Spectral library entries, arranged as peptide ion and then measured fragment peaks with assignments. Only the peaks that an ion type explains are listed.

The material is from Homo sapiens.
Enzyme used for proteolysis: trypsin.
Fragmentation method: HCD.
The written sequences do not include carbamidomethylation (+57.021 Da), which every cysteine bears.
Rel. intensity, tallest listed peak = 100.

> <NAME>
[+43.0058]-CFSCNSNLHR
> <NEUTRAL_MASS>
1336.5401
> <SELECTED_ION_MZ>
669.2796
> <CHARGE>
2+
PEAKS
110.072: 100 = imm H | 112.087: 3 = imm R-17 | 120.081: 20 = imm F | 133.043: 30 = imm C(cam) | 175.119: 53 = y1 |
176.049: 49 = a1 | 204.044: 89 = b1 | 312.178: 35 = y2 | 351.112: 22 = b2 | 395.138: 5 = int(FSC) |
410.149: 3 = a3 | 420.133: 8 = b3-18 | 425.262: 16 = y3 | 438.145: 6 = b3 | 442.196: 3 = y7-17^2+ |
450.709: 8 = y7^2+ | 485.219: 3 = y8-18^2+ | 494.225: 21 = y8^2+ | 539.306: 13 = y4 | 559.248: 6 = y9-17^2+ |
567.760: 26 = y9^2+ | 626.339: 27 = y5 | 660.271: 2 = p-18^2+ | 660.765: 31 = p-17^2+ | 723.353: 5 = y6-17 |
740.381: 34 = y6 | 883.385: 11 = y7-17 | 900.412: 51 = y7 | 969.431: 6 = y8-18 | 970.420: 9 = y8-17 |
987.444: 92 = y8 | 1026.376: 6 = b8 | 1117.486: 6 = y9-17 | 1134.512: 72 = y9
P(correct): 99%

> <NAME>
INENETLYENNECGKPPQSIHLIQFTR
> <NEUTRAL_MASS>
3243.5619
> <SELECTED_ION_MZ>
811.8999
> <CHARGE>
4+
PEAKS
101.072: 5 = imm Q | 102.056: 6 = imm E | 110.072: 7 = imm H | 120.081: 8 = imm F | 136.076: 13 = imm Y |
175.119: 5 = y1 | 200.140: 7 = a2 | 210.125: 8 = b2-18 | 211.108: 15 = b2-17 | 216.098: 8 = int(QS) |
226.083: 9 = int(NE-18) | 228.135: 37 = b2 | 244.093: 23 = int(NE) | 327.131: 5 = int(NET-18) | 345.141: 5 = int(NET) |
357.177: 18 = b3 | 373.136: 4 = int(ENE) | 454.193: 5 = b4-17 | 457.765: 10 = y7^2+ | 487.179: 10 = int(NENE) |
551.294: 8 = y4 | 600.263: 9 = b5 | 664.379: 13 = y5 | 670.377: 7 = y11^2+ | 683.299: 6 = b6-18 |
684.283: 5 = b6-17 | 713.698: 13 = y18^3+ | 718.905: 100 = y12^2+ | 756.713: 14 = y19^3+ | 757.047: 22 = y19^3+ M+1 |
777.463: 9 = y6 | 807.648: 8 = p-17^4+ | 807.893: 11 = p-17^4+ M+1 | 808.145: 13 = p-17^4+ M+2 | 814.395: 5 = b7 |
848.762: 29 = y21^3+ | 882.445: 39 = y22^3+ | 891.478: 17 = y15^2+ | 914.523: 13 = y7 | 925.458: 14 = y23^3+ |
946.992: 4 = y16-18^2+ | 955.999: 5 = y16^2+ | 956.504: 10 = y16^2+ M+1 | 963.474: 12 = y24^3+ | 963.807: 28 = y24^3+ M+1 |
1006.487: 10 = y25^3+ | 1006.821: 30 = y25^3+ M+1 | 1013.022: 13 = y17^2+ | 1044.498: 7 = y26^3+ | 1070.044: 20 = y18^2+ |
1134.565: 18 = y19^2+ | 1135.066: 28 = y19^2+ M+1 | 1216.098: 20 = y20^2+ | 1216.597: 35 = y20^2+ M+1 | 1272.637: 7 = y21^2+ |
1323.159: 5 = y22^2+ | 1436.804: 14 = y12
P(correct): 99%

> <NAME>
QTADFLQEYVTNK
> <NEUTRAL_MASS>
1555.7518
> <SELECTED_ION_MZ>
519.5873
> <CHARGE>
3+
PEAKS
101.071: 42 = a1 | 102.055: 34 = imm E | 120.080: 100 = imm F | 129.102: 54 = y1-18 | 130.086: 17 = y1-17 |
136.075: 69 = imm Y | 147.112: 36 = y1 | 173.091: 5 = y3-17^2+ | 173.127: 11 = int(VT-28) | 187.070: 5 = int(AD) |
201.123: 21 = int(VT) | 212.101: 9 = b2-18 | 213.085: 10 = b2-17 | 216.098: 5 = int(TN) | 230.112: 10 = b2 |
235.106: 8 = int(DF-28) | 235.142: 11 = int(YV-28) | 242.148: 8 = int(LQ) | 244.128: 8 = y2-17 | 258.106: 14 = int(QE) |
261.155: 41 = y2 | 263.101: 5 = int(DF) | 263.137: 8 = int(YV) | 288.116: 12 = int(TAD) | 293.110: 5 = int(EY) |
312.670: 9 = y5^2+ | 334.137: 5 = int(ADF) | 345.173: 9 = y3-17 | 362.202: 81 = y3 | 398.164: 25 = b4-18 |
399.149: 35 = b4-17 | 416.177: 22 = b4 | 432.214: 20 = y7-18^2+ | 435.184: 5 = int(TADF) | 461.271: 39 = y4 |
535.246: 12 = a5 | 545.232: 47 = b5-18 | 563.243: 57 = b5 | 624.332: 45 = y5 | 658.318: 19 = b6-18 |
676.322: 12 = b6 | 735.356: 13 = y6-18 | 753.373: 59 = y6 | 786.369: 5 = b7-18 | 864.409: 22 = y7-17 |
881.435: 21 = y7
P(correct): 99%

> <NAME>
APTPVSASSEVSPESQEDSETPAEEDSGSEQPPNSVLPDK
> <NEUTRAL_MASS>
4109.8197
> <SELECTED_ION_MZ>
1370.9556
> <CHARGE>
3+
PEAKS
129.104: 4 = y1-18 | 130.088: 4 = y1-17 | 141.104: 2 = a2 | 147.115: 11 = y1 | 169.099: 5 = b2 |
185.095: 2 = int(SP) | 213.090: 6 = int(PD) | 262.143: 12 = y2 | 270.148: 4 = b3 | 298.144: 6 = int(PAE) |
309.159: 5 = int(PPN) | 341.186: 2 = y3-18 | 359.197: 100 = y3 | 395.236: 4 = int(PTPV) | 396.190: 2 = int(PPNS) |
399.191: 2 = int(ETPA) | 427.188: 5 = int(PAEE) | 454.271: 2 = y4-18 | 466.271: 8 = b5 | 472.283: 47 = y4 |
495.262: 9 = int(PPNSV) | 535.295: 2 = b6-18 | 542.214: 7 = int(PAEED) | 553.303: 2 = b6 | 571.352: 4 = y5 |
608.348: 24 = int(PPNSVL) | 624.345: 2 = b7 | 629.247: 2 = int(PAEEDS) | 658.385: 7 = y6 | 686.273: 5 = int(PESQED) |
711.372: 4 = b8 | 869.481: 7 = y8 | 909.439: 2 = b10-18 | 927.451: 8 = b10 | 948.524: 4 = y9-18 |
949.518: 5 = y9-17 | 966.537: 93 = y9 | 989.969: 2 = y19-17^2+ | 998.486: 6 = y19^2+ | 1008.511: 2 = b11-18 |
1026.524: 31 = b11 | 1077.564: 6 = y10-17 | 1094.594: 7 = y10 | 1095.561: 12 = b12-18 | 1113.561: 18 = b12 |
1223.643: 2 = y11 | 1310.681: 2 = y12 | 1339.642: 5 = b14 | 1340.655: 7 = b14 M+1 | 1367.694: 4 = y13 |
1368.693: 5 = y13 M+1 | 1454.740: 2 = y14 | 1569.767: 2 = y15 | 1996.891: 7 = b20-18 | 2097.963: 2 = b21-18 |
2098.942: 3 = b21-17 | 2115.923: 2 = b21
P(correct): 99%